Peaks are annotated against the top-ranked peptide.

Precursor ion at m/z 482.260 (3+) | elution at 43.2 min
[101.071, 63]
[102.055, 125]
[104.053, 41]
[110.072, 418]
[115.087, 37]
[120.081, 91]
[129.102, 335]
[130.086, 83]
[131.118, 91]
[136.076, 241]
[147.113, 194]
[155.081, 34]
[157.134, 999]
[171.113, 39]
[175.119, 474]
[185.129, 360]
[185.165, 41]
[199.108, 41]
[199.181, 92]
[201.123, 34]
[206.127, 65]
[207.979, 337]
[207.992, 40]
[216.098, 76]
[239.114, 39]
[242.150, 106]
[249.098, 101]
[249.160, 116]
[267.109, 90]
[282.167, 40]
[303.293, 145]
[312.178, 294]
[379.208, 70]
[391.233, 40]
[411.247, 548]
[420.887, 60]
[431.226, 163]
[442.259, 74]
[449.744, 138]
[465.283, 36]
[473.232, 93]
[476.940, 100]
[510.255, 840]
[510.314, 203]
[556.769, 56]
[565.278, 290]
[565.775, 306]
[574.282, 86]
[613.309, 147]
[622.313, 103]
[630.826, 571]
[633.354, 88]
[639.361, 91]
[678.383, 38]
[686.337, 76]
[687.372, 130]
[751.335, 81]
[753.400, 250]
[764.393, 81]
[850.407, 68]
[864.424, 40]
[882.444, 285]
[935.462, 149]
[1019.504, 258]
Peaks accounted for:
- 175.119: y(1) +R
- 312.178: y(2) +H
- 411.247: y(3) +V
- 206.127: y(3)^2+
- 510.314: y(4) +V
- 639.361: y(5) +E
- 753.400: y(6) +N
- 882.444: y(7) +E
- 1019.504: y(8) +H
- 510.255: y(8)^2+
- 574.282: y(9)^2+ +Q
- 630.826: y(10)^2+ +L
- 420.887: y(10)^3+
- 687.372: y(11)^2+ +L
- 185.129: b(2) +AL
- 282.167: b(5)^2+ +LQH
- 935.462: b(8) +ENE
- 864.424: y(7)-H2O
- 565.278: y(9)-H2O^2+
- 565.775: y(9)-NH3^2+
- 622.313: y(10)-NH3^2+
- 157.134: a(2)
- 239.114: internal HE-CO
- 242.150: internal LQ
- 249.098: internal HE-H2O
- 267.109: internal HE
- 379.208: internal LQH
- 101.071: immonium Q
- 102.055: immonium E
- 110.072: immonium H
Best candidate: ALLQHENEVVHR
Probability correct: 0.99
Elemental formula: C62H101N21O19
Calculated monoisotopic mass: 1443.7583 Da
Matched intensity: 69%
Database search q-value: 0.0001
From protein: Pericentrin (Pcnt, P48725)
Position in protein: 1423-1434
Residues the ladder does not order: none

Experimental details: In terms of species, the sample is from Mus musculus. Sample conditions: strain: TSGFP trophoblast stem cell line; material: trophoblast stem cells; genotype: Tbl1x-3xFlag overexpression; treatment: PD0325901; dose: 3 µM; extract: anti-FLAG co-immunoprecipitation of nuclear extract, on-bead digest; method: Q Exactive HF. Digestion enzyme: trypsin. For these spectra the fragmentation method was HCD.